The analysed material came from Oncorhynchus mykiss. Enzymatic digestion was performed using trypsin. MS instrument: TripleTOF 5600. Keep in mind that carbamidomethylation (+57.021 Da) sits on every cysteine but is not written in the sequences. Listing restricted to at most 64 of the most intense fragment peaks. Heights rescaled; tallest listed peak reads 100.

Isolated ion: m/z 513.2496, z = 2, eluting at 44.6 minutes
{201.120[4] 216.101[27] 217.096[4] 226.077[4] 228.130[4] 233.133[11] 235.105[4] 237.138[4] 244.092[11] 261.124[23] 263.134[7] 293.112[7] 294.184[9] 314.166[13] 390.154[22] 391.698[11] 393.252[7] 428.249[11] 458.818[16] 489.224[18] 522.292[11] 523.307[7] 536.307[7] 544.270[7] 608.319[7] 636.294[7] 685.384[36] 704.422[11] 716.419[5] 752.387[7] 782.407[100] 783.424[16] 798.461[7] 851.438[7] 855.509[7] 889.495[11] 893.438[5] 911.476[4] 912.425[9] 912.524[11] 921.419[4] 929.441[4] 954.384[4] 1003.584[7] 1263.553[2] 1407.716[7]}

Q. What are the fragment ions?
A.
782.407: y6
216.101: a2
244.092: b2
522.292: y4
294.184: y2
393.252: y3
893.438: y7-H2O

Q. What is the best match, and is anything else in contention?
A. NEPYEVFK
Confidence in the match: probable
Close rivals: none close

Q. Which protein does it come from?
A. Alpha-2-macroglobulin-like (LOC110507159, A0A8C7UWG2), residues 676 to 683; number of other genes with the same peptide: 1.